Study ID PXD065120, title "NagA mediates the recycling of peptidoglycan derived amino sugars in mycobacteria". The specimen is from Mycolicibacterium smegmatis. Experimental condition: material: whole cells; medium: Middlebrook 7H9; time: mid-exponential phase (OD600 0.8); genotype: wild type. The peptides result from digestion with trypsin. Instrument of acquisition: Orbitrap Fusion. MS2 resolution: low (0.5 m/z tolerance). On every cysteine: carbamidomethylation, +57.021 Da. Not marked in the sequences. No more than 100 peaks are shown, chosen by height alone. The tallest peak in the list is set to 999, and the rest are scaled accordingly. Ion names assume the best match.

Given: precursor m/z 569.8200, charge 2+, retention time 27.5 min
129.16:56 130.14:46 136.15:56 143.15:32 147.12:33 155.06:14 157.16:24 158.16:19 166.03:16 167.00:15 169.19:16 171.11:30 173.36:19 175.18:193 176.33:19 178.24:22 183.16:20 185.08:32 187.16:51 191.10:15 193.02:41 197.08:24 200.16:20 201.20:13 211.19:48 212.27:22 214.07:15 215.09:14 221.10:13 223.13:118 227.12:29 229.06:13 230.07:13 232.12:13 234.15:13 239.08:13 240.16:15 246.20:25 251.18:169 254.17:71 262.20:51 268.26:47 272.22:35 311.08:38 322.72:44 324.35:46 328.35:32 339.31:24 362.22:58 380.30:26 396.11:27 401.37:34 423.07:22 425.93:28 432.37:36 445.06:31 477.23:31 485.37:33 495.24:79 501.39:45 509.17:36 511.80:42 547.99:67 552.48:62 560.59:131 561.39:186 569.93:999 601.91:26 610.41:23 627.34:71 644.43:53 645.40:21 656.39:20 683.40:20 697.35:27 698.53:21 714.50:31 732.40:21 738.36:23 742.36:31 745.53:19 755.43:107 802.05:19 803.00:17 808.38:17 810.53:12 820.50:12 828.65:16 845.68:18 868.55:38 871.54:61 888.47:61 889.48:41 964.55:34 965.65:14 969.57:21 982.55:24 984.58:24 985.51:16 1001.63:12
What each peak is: 157.16 y(1)-H2O | 175.18 y(1) | 223.13 a(2) | 234.15 b(2)-NH3 | 251.18 b(2) | 322.72 y(5)++ | 362.22 b(3)-H2O | 432.37 y(3) | 477.23 b(4)-H2O | 495.24 b(4) | 501.39 y(8)++ | 560.59 precursor-H2O++ | 644.43 y(5) | 645.40 y(5) 13C | 808.38 b(7) | 888.47 y(7) | 889.48 y(7) 13C | 964.55 b(8) | 965.65 b(8) 13C | 984.58 y(8)-NH3 | 985.51 y(8)-NH3 13C | 1001.63 y(8)
Assignment: HLEDVLTRR (0.99)
Modifications: none
Chemical formula: C48H83N17O15
Error: -0.0 ppm
Matched intensity: 26%
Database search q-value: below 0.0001
Order taken from the database: E3-D4, V5-L6